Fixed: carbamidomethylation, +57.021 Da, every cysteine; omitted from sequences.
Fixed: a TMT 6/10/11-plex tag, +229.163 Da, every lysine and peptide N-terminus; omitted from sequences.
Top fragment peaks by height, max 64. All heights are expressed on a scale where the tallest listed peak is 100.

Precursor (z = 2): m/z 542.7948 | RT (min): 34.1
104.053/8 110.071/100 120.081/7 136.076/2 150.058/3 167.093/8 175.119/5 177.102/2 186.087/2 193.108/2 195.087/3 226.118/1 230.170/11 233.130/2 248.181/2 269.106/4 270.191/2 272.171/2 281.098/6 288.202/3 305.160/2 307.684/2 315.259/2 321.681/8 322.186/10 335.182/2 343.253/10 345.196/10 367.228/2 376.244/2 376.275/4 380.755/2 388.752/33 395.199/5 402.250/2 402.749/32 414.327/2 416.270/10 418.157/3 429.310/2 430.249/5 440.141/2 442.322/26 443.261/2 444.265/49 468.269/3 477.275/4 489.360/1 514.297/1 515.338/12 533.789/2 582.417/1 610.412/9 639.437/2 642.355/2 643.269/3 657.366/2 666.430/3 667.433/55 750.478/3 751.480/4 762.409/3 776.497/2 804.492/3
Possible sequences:
  LVPAGHMM (95%)
Modified residues: only the fixed ones | Share of listed intensity explained: 58% | Bond coverage: 6 of 7 | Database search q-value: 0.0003 | Measured neutral mass: 1083.575 Da | Specificity: one end was not made by the enzyme
Assignments: 110.071: H immonium, 667.433: b5, 402.749: b6^2+, 442.322: b2, 230.170: cleaved tag, 343.253: b1, 610.412: b4, 104.053: M immonium, 167.093: GH-CO internal, 281.098: y2, 269.106: HM internal, 195.087: GH internal, 418.157: y3, 150.058: y1, 468.269: b7^2+, 643.269: y6, 804.492: b6, 315.259: a1, 414.327: a2, 533.789: p-H2O^2+, 639.437: a5, 776.497: a6, 582.417: a4, 226.118: PAG internal

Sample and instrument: Organism of origin: Oceanidesulfovibrio marinus. Sample details: run type: fraction series; strain: CS1; material: cells. Proteins were cut into peptides with trypsin. MS/MS on Q Exactive Plus, fragmentation by HCD.